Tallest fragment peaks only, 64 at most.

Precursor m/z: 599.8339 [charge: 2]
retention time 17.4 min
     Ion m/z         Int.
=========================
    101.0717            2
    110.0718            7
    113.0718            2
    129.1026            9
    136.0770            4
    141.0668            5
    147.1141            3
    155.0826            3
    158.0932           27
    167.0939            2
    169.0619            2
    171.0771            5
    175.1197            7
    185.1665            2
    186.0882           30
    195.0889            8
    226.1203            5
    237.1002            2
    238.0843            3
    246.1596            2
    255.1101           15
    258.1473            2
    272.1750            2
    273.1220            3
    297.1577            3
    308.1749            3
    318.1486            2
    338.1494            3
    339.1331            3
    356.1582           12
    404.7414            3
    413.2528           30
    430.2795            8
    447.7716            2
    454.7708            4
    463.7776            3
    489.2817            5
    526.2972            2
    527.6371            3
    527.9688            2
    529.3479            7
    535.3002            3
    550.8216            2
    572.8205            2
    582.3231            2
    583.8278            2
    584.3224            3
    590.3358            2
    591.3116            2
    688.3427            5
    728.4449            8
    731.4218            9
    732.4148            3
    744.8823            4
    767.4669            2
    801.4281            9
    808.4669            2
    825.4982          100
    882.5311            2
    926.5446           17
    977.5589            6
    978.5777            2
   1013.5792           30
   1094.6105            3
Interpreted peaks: 175.1197 = y1, 246.1596 = y2, 430.2795 = y4, 529.3479 = y5, 728.4449 = y7, 825.4982 = y8, 413.2528 = y8++, 926.5446 = y9, 463.7776 = y9++, 1013.5792 = y10, 186.0882 = b2, 273.1220 = b3, 808.4669 = y8-NH3, 404.7414 = y8-NH3++, 454.7708 = y9-H2O++, 169.0619 = b2-NH3, 255.1101 = b3-H2O, 356.1582 = b4-H2O, 158.0932 = a2, 226.1203 = int. PQ, 297.1577 = int. PQA, 101.0717 = immonium Q
Peptide call: NASTPQAVALAR, firm
Formula: C50H87N17O17
Monoisotopic mass: 1197.6466 Da
Error: +5.6 ppm
Explained intensity: 68%
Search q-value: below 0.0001
Measured neutral mass: 1197.653 Da
Stretches of unproven order: N1-A2, Q6-A7, A9-L10

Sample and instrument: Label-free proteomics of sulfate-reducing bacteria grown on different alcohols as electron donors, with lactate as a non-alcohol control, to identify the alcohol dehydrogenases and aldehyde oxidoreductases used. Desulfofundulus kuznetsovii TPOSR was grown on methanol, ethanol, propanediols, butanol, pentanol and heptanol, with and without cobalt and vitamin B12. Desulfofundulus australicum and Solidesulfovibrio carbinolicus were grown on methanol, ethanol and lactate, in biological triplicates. The sample: material: cells; genotype: wild type; treatment: electron donor: methanol; dose: 20 mM; medium: sulfate basal medium with cobalt and vitamin B12; time: mid-exponential phase. The digesting enzyme was trypsin. The fragmentation method was HCD, and the measurements were made on Orbitrap Exploris 480.